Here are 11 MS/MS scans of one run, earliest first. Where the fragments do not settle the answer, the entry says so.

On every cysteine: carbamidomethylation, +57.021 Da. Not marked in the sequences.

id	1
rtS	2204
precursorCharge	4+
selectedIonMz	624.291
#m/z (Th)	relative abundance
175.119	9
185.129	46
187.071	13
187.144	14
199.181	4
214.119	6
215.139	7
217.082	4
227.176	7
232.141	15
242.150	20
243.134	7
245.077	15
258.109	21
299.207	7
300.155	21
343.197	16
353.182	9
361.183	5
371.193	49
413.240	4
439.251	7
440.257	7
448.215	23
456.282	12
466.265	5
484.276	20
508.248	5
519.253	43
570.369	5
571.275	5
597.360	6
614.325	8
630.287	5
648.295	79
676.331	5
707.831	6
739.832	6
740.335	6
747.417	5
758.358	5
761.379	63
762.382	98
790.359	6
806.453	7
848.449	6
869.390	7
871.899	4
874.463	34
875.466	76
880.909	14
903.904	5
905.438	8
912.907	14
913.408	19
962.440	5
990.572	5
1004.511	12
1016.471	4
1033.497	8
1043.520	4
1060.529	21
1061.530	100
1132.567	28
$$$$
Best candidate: VGGIDEVSGTTGVAHM(+15.99)LEHM(+31.99)MFK, unlikely, 15%; VGGIDEVSGTTGVAHM(+15.99)LEHMM(+31.99)FK, unlikely, 15%; VGGIDEVSGTTGVAHMLEHM(+31.99)M(+15.99)FK, unlikely, 10%; something else, possible, 60%
Localization is not certain.
Fragment annotation (top candidate):
739.832  y(12)^2+
790.359  y(13)^2+ +T
869.390  y(15)^2+ +GT
912.907  y(16)^2+ +S
962.440  y(17)^2+ +V
214.119  b(3) +VGG
571.275  b(6) +IDE
707.831  y(12)-CH4SO^2+
758.358  y(13)-CH4SO^2+
880.909  y(16)-CH4SO^2+
903.904  y(16)-H2O^2+
740.335  y(12)^2+ M+1
913.408  y(16)^2+ M+1

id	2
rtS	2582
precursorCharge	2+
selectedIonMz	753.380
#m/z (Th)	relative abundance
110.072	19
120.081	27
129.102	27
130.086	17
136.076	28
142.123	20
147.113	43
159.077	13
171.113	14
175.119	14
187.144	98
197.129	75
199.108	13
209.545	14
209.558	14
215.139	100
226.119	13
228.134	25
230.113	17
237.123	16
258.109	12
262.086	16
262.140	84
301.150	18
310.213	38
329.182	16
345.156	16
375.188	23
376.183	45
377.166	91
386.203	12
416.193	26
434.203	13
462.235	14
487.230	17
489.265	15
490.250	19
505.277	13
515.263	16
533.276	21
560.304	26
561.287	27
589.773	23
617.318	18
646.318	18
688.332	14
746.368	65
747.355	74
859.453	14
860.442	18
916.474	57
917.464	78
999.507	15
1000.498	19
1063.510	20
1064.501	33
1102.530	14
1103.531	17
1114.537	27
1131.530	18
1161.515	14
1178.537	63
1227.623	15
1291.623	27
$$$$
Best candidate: ITLN(+0.98)M(+15.99)GLGEAINDK, possible, 50%; ITLNM(+15.99)GLGEAIN(+0.98)DK, possible, 45%
Localization is not certain.
Fragment annotation (top candidate):
147.113  y(1) +K
262.140  y(2) +D
376.183  y(3) +N
489.265  y(4) +I
560.304  y(5) +A
746.368  y(7) +GE
859.453  y(8) +L
916.474  y(9) +G
1063.510  y(10) +M(+15.99)
1178.537  y(11) +N(+0.98)
589.773  y(11)^2+
1291.623  y(12) +L
646.318  y(12)^2+
215.139  b(2) +IT
129.102  y(1)-H2O
130.086  y(1)-NH3
999.507  y(10)-CH4SO
1114.537  y(11)-CH4SO
1161.515  y(11)-NH3
1227.623  y(12)-CH4SO
197.129  b(2)-H2O
310.213  b(3)-H2O
187.144  a(2)
171.113  int GL
228.134  int IN
258.109  int GEA

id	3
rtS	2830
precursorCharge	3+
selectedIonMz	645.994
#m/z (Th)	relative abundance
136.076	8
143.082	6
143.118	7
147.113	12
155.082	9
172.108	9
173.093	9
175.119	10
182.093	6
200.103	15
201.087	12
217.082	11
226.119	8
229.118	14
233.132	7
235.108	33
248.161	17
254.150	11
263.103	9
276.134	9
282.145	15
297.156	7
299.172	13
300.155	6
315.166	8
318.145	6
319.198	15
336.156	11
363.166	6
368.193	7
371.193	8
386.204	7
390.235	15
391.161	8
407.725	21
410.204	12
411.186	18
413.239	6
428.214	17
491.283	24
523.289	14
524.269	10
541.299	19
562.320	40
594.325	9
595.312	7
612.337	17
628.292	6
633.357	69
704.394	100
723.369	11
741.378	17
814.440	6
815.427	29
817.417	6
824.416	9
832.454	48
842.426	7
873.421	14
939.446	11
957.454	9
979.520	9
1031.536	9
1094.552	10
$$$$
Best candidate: QAVEIAETN(+0.98)FQAAATAATK, confident, 99%
Explained intensity: 86%
Fragment annotation:
147.113  y(1) +K
248.161  y(2) +T
319.198  y(3) +A
390.235  y(4) +A
491.283  y(5) +T
562.320  y(6) +A
633.357  y(7) +A
704.394  y(8) +A
832.454  y(9) +Q
979.520  y(10) +F
1094.552  y(11) +N(+0.98)
200.103  b(2) +QA
299.172  b(3) +V
428.214  b(4) +E
541.299  b(5) +I
612.337  b(6) +A
741.378  b(7) +E
842.426  b(8) +T
957.454  b(9) +N(+0.98)
814.440  y(9)-H2O
815.427  y(9)-NH3
407.725  y(9)-H2O^2+
182.093  b(2)-H2O
282.145  b(3)-NH3
410.204  b(4)-H2O
411.186  b(4)-NH3
523.289  b(5)-H2O
524.269  b(5)-NH3
594.325  b(6)-H2O
595.312  b(6)-NH3
723.369  b(7)-H2O
824.416  b(8)-H2O
939.446  b(9)-H2O
172.108  a(2)
143.082  int AA
155.082  int AT-H2O
173.093  int AT
201.087  int AE
217.082  int TN(+0.98)
229.118  int VE
235.108  int N(+0.98)F-CO
263.103  int N(+0.98)F
276.134  int FQ
300.155  int AVE
315.166  int AAAT
391.161  int N(+0.98)FQ
413.239  int AVEI

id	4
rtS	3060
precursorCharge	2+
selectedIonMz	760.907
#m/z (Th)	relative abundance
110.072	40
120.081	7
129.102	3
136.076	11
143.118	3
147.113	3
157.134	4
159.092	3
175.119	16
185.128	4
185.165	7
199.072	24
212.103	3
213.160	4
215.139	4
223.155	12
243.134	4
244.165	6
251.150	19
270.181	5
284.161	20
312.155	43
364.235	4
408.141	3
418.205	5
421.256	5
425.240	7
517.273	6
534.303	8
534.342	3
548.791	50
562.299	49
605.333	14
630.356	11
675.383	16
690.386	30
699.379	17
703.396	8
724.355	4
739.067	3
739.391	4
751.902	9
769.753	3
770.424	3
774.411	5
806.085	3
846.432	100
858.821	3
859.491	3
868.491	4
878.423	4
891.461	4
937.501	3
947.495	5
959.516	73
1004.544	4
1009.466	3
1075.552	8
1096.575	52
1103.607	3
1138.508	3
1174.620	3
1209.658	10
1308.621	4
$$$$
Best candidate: (+26.02)-DGLLHISEIVNER, likely, 80%; something else, unlikely, 20%
Fragment annotation:
175.119  y(1) +R
418.205  y(3) +NE
517.273  y(4) +V
630.356  y(5) +I
846.432  y(7) +SE
959.516  y(8) +I
1096.575  y(9) +H
548.791  y(9)^2+
1209.658  y(10) +L
605.333  y(10)^2+
690.386  y(12)^2+ +GL
199.072  b(2) +(+26.02)-DG
312.155  b(3) +L
425.240  b(4) +L
562.299  b(5) +H
675.383  b(6) +I
891.461  b(8) +SE
1004.544  b(9) +I
1103.607  b(10) +V
284.161  a(3)
534.303  a(5)
751.902  precursor-H2O^2+
185.165  int IV-CO
213.160  int IV
215.139  int EI-CO
223.155  int LH-CO
243.134  int EI
251.150  int LH
364.235  int LLH
421.256  int GLLH
110.072  imm. H

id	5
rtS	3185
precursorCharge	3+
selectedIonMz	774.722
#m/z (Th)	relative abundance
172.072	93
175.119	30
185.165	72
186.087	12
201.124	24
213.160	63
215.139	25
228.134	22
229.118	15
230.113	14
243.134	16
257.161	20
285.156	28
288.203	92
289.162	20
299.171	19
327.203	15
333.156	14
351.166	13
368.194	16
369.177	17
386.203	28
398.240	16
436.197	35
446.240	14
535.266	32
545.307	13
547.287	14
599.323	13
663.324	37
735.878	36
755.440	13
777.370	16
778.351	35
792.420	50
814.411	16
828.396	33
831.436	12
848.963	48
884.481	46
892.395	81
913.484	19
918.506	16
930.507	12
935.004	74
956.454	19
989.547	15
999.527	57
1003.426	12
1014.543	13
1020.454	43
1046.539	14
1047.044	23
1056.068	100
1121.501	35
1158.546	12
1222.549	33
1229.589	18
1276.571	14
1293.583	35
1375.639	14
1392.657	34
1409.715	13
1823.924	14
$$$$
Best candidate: GNITFANLVVATTQNN(+0.98)QVM(+15.99)NR, likely, 75%; GNITFANLVVATTQN(+0.98)NQVM(+15.99)NR, unlikely, 25%
Localization is not certain.
Fragment annotation (top candidate):
175.119  y(1) +R
289.162  y(2) +N
436.197  y(3) +M(+15.99)
535.266  y(4) +V
663.324  y(5) +Q
778.351  y(6) +N(+0.98)
892.395  y(7) +N
1020.454  y(8) +Q
1121.501  y(9) +T
1222.549  y(10) +T
1293.583  y(11) +A
1392.657  y(12) +V
172.072  b(2) +GN
285.156  b(3) +I
386.203  b(4) +T
831.436  b(8)
930.507  b(9) +V
599.323  y(5)-CH4SO
828.396  y(7)-CH4SO
956.454  y(8)-CH4SO
1003.426  y(8)-NH3
1158.546  y(10)-CH4SO
1229.589  y(11)-CH4SO
1276.571  y(11)-NH3
1375.639  y(12)-NH3
368.194  b(4)-H2O
369.177  b(4)-NH3
814.411  b(8)-NH3
913.484  b(9)-NH3
257.161  a(3)
185.165  int LV-CO
186.087  int AN
213.160  int LV
215.139  int IT
228.134  int NI
230.113  int TQ
299.171  int ANL
327.203  int NLV
333.156  int FAN
398.240  int ANLV
446.240  int FANL

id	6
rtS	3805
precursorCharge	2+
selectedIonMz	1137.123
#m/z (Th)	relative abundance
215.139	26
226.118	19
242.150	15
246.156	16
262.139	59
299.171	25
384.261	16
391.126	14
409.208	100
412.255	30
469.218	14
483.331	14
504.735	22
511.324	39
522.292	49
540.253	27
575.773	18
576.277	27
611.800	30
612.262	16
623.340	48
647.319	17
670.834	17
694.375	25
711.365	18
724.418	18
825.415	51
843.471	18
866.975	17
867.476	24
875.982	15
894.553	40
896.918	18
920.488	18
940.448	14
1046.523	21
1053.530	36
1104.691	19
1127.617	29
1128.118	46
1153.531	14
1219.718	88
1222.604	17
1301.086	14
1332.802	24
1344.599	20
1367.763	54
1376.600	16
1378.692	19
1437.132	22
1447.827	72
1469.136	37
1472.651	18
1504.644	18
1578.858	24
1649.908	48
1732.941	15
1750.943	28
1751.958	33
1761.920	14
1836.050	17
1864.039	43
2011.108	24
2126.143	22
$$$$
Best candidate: GALGLVINRPIDIDMATLFDK isolated at M+1, confident, 99%
Explained intensity: 71%
Fragment annotation:
262.139  y(2) +DK
409.208  y(3) +F
522.292  y(4) +L
623.340  y(5) +T
694.375  y(6) +A
825.415  y(7) +M
940.448  y(8) +D
1053.530  y(9) +I
1378.692  y(12) +PID
1761.920  y(15) +INR
242.150  b(3) +GAL
299.171  b(4) +G
412.255  b(5) +L
511.324  b(6) +V
894.553  b(9) +INR
1104.691  b(11) +PI
1219.718  b(12) +D
1332.802  b(13) +I
1447.827  b(14) +D
724.418  b(14)^2+
1578.858  b(15) +M
1649.908  b(16) +A
1750.943  b(17) +T
875.982  b(17)^2+
1864.039  b(18) +L
2011.108  b(19) +F
2126.143  b(20) +D
575.773  y(10)-H2O^2+
1732.941  b(17)-H2O
866.975  b(17)-H2O^2+
384.261  a(5)
483.331  a(6)
1836.050  a(18)
1127.617  precursor-H2O^2+
1128.118  precursor-NH3^2+
215.139  int TL
576.277  y(10)-H2O^2+ M+1
867.476  b(17)-H2O^2+ M+1
1751.958  b(17) M+1

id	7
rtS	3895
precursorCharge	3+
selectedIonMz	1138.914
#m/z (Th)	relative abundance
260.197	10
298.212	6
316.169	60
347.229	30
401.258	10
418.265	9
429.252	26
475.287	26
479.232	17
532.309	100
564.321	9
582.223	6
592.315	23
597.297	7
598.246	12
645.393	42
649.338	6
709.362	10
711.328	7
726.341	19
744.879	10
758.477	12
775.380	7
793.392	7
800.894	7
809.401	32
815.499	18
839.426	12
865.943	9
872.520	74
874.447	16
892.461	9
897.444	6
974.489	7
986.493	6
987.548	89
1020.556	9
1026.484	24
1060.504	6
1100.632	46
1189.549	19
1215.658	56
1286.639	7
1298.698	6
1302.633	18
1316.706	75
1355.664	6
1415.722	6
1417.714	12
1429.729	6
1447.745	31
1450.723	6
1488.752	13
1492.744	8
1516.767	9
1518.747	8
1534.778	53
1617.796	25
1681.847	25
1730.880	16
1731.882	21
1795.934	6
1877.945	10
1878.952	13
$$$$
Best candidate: MAILYGGSVKPDNAAELFSMTDIDGGLIGGASLK isolated at M+3, confident, 99%
Explained intensity: 86%
Fragment annotation:
260.197  y(2) +LK
347.229  y(3) +S
418.265  y(4) +A
475.287  y(5) +G
532.309  y(6) +G
645.393  y(7) +I
758.477  y(8) +L
815.499  y(9) +G
872.520  y(10) +G
987.548  y(11) +D
1100.632  y(12) +I
1215.658  y(13) +D
1316.706  y(14) +T
1447.745  y(15) +M
1534.778  y(16) +S
1681.847  y(17) +F
316.169  b(3) +MAI
429.252  b(4) +L
592.315  b(5) +Y
649.338  b(6) +G
793.392  b(8) +GS
892.461  b(9) +V
1020.556  b(10) +K
1417.714  b(14)
709.362  b(14)^2+
1488.752  b(15) +A
744.879  b(15)^2+
1617.796  b(16) +E
809.401  b(16)^2+
1730.880  b(17) +L
865.943  b(17)^2+
1877.945  b(18) +F
1298.698  y(14)-H2O
1429.729  y(15)-H2O
1516.767  y(16)-H2O
775.380  b(8)-H2O
874.447  b(9)-H2O
800.894  b(16)-NH3^2+
974.489  b(19)-NH3^2+
401.258  a(4)
564.321  a(5)
298.212  int AIL
479.232  int LFSM
598.246  int PDNAAE
1731.882  b(17) M+1
1878.952  b(18) M+1

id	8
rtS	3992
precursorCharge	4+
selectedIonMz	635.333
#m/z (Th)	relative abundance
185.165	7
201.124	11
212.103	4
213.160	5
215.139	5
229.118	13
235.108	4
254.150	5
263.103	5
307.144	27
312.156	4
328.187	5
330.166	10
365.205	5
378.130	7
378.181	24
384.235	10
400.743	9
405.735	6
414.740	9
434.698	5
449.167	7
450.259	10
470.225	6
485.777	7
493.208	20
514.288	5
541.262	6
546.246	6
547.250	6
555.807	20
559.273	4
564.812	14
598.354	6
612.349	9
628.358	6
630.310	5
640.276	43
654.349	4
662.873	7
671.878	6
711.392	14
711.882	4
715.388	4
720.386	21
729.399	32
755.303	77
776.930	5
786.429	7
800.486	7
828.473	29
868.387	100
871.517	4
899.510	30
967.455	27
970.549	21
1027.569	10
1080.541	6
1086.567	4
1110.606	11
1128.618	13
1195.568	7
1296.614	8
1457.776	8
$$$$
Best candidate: INRPFTVAAGTLTDLVLDFDACK isolated at M+1, confident, 99%
Explained intensity: 90%
Fragment annotation:
307.144  y(2) +CK
378.181  y(3) +A
493.208  y(4) +D
640.276  y(5) +F
755.303  y(6) +D
868.387  y(7) +L
434.698  y(7)^2+
967.455  y(8) +V
1080.541  y(9) +L
1195.568  y(10) +D
1296.614  y(11) +T
384.235  b(3) +INR
628.358  b(5) +PF
729.399  b(6) +T
365.205  b(6)^2+
828.473  b(7) +V
414.740  b(7)^2+
899.510  b(8) +A
450.259  b(8)^2+
970.549  b(9) +A
485.777  b(9)^2+
1027.569  b(10) +G
514.288  b(10)^2+
1128.618  b(11) +T
564.812  b(11)^2+
671.878  b(13)^2+ +LT
1457.776  b(14) +D
711.392  b(6)-H2O
405.735  b(7)-H2O^2+
1110.606  b(11)-H2O
555.807  b(11)-H2O^2+
612.349  b(12)-H2O^2+
662.873  b(13)-H2O^2+
720.386  b(14)-H2O^2+
776.930  b(15)-H2O^2+
871.517  a(8)
185.165  int LV-CO
201.124  int TV
213.160  int LV
215.139  int TL
229.118  int DL
235.108  int DF-CO
263.103  int DF
312.156  int LTD-H2O
328.187  int DLV
330.166  int LTD
378.130  int DFD
449.167  int DFDA

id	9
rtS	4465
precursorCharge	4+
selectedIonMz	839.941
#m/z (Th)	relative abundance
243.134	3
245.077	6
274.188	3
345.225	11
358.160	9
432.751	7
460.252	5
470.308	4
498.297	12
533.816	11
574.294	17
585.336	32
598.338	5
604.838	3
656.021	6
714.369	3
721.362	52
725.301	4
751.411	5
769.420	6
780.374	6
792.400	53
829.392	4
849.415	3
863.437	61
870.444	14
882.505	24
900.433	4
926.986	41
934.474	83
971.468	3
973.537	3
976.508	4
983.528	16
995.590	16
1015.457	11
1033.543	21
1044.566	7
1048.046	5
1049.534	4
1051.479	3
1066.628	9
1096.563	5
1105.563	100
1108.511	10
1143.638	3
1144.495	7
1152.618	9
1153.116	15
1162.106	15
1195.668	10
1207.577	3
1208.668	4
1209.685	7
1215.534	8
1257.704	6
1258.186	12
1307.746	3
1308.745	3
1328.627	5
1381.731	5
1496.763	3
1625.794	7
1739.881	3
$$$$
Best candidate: RVTIDPSLLAEGEDKDLLEDLVAAAFNDAVR isolated at M+1, confident, 99%
Explained intensity: 80%
Fragment annotation:
274.188  y(2) +VR
345.225  y(3) +A
460.252  y(4) +D
574.294  y(5) +N
721.362  y(6) +F
792.400  y(7) +A
863.437  y(8) +A
934.474  y(9) +A
1033.543  y(10) +V
470.308  b(4)
585.336  b(5) +D
769.420  b(7) +PS
882.505  b(8) +L
995.590  b(9) +L
498.297  b(9)^2+
1066.628  b(10) +A
533.816  b(10)^2+
1195.668  b(11) +E
598.338  b(11)^2+
1381.731  b(13) +GE
1496.763  b(14) +D
1739.881  b(16) +KD
870.444  b(16)^2+
926.986  b(17)^2+ +L
983.528  b(18)^2+ +L
656.021  b(18)^3+
1048.046  b(19)^2+ +E
1105.563  b(20)^2+ +D
1162.106  b(21)^2+ +L
751.411  b(7)-H2O
432.751  b(8)-H2O^2+
1096.563  b(20)-H2O^2+
243.134  int LE
245.077  int ED
358.160  int LED

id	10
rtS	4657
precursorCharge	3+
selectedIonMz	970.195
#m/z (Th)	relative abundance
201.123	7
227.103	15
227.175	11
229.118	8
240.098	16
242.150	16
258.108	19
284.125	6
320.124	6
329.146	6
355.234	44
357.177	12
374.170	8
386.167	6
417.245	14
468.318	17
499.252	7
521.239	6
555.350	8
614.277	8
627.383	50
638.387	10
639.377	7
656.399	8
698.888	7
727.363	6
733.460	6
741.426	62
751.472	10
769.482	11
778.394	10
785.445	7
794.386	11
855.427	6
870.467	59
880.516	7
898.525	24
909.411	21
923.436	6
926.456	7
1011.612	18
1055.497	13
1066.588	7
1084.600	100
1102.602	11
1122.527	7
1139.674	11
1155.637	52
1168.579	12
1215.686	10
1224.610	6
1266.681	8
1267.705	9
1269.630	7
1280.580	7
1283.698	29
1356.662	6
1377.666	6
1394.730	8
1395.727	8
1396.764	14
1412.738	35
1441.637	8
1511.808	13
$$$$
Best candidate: LLQLSTLELQQEVEQALTENPLLER isolated at M+1, confident, 99%
Explained intensity: 75%
Fragment annotation:
417.245  y(3) +LER
627.383  y(5) +PL
741.426  y(6) +N
870.467  y(7) +E
1084.600  y(9) +LT
1155.637  y(10) +A
1283.698  y(11) +Q
1412.738  y(12) +E
1511.808  y(13) +V
227.175  b(2) +LL
355.234  b(3) +Q
468.318  b(4) +L
555.350  b(5) +S
656.399  b(6) +T
769.482  b(7) +L
898.525  b(8) +E
1011.612  b(9) +L
1139.674  b(10) +Q
1396.764  b(12) +QE
1066.588  y(9)-H2O
1394.730  y(12)-H2O
638.387  b(6)-H2O
639.377  b(6)-NH3
751.472  b(7)-H2O
880.516  b(8)-H2O
201.123  int LS
229.118  int EV
240.098  int QE-H2O
242.150  int LQ
258.108  int QE
329.146  int EQA
357.177  int QEV
386.167  int QQE
499.252  int ELQQ
1395.727  y(12)-H2O M+1

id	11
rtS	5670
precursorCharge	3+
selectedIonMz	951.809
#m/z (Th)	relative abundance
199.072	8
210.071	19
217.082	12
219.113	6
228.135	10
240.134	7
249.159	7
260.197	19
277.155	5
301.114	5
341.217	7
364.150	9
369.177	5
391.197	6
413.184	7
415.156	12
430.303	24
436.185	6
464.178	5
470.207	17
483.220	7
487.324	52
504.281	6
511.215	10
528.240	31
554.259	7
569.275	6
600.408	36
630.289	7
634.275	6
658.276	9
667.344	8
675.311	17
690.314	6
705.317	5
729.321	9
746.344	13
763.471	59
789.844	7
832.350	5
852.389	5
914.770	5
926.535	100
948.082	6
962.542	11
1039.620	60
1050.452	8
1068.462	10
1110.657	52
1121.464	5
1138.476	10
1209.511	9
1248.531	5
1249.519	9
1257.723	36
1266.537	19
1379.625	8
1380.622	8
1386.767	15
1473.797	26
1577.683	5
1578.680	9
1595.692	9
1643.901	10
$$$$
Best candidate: DGQNLFAGN(+0.98)GYAGLSEFALYYIGGIIK isolated at M+1, probable, 90%
Explained intensity: 80%
Fragment annotation:
260.197  y(2) +IK
430.303  y(4) +GI
487.324  y(5) +G
600.408  y(6) +I
763.471  y(7) +Y
926.535  y(8) +Y
1039.620  y(9) +L
1110.657  y(10) +A
1257.723  y(11) +F
1386.767  y(12) +E
1473.797  y(13) +S
1643.901  y(15) +GL
301.114  b(3) +DGQ
415.156  b(4) +N
528.240  b(5) +L
675.311  b(6) +F
746.344  b(7) +A
1138.476  b(11)
1209.511  b(12) +A
1266.537  b(13) +G
1379.625  b(14) +L
1595.692  b(16) +SE
511.215  b(5)-NH3
658.276  b(6)-NH3
729.321  b(7)-NH3
1248.531  b(13)-H2O
1249.519  b(13)-NH3
1577.683  b(16)-H2O
1578.680  b(16)-NH3
199.072  int SE-H2O
217.082  int SE
219.113  int FA
228.135  int NL
249.159  int LY-CO
277.155  int LY
341.217  int IGGI
364.150  int SEF
391.197  int YIGG
1380.622  b(14) M+1

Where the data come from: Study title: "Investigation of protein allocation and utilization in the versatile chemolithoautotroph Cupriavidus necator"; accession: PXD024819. The sample was prepared from Cupriavidus necator H16. Sample details: strain: H16 (DSM 428); genome: GCA_000009285.2; material: whole cells; setting: chemostat steady state; medium: minimal medium, ammonium limitation (fructose carbon source); dilution rate: 0.25 per hour. Proteins were cut into peptides with trypsin. Setup: Q Exactive HF, HCD.